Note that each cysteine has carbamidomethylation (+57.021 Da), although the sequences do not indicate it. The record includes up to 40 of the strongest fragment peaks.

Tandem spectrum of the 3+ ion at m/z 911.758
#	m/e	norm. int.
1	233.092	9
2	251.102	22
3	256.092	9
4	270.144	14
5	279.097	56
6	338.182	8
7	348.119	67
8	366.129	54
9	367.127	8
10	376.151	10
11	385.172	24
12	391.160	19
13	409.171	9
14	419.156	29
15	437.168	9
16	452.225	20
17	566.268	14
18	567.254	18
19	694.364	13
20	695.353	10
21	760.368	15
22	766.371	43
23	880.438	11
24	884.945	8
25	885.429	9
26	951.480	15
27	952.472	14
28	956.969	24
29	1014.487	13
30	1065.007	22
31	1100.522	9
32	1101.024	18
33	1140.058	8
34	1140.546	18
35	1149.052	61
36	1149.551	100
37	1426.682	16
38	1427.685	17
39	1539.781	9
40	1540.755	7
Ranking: {"YDSAPATDGSGTALGW(+31.99)TVAWKNNYR": "85%", "another sequence or form": "15%"}
Calculated monoisotopic mass: 2732.2467 Da
From protein: Streptavidin (P22629)
Location: 84-108
Organism: Streptomyces avidinii
Neutral mass: 2732.252 Da
Stretches of unproven order: Y1-D2, G9-S10, G11-A13, G15-V18, Y24-R25
Fragment matches: a2 (251.102) | internal PAT (270.144) | b2 (279.097) | y2 (338.182) | b3-H2O (348.119) | b3 (366.129) | internal PATD (385.172) | a4 (409.171) | b4-H2O (419.156) | b4 (437.168) | y3 (452.225) | y4 (566.268) | y5 (694.364) | y6 (880.438) | y15(2+) (884.945) | y7 (951.480) | y17(2+) (956.969) | y18(2+) (1014.487) | y19(2+) (1065.007) | y20(2+) (1100.522) | y20(2+) iso1 (1101.024) | y21-H2O(2+) (1140.058) | y21-NH3(2+) (1140.546) | y21(2+) (1149.052) | y21(2+) iso1 (1149.551) | y11 (1426.682) | y11 iso1 (1427.685) | y12 (1539.781)

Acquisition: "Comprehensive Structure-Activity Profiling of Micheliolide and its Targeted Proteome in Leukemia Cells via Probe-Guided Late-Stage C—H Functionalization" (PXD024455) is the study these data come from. The material is from Homo sapiens. The sample: strain: M9-ENL1; material: cell lysate; extract: neutravidin pull-down with biotinylated micheliolide probe. Proteins were cut into peptides with trypsin. Acquired on Q Exactive Plus with HCD.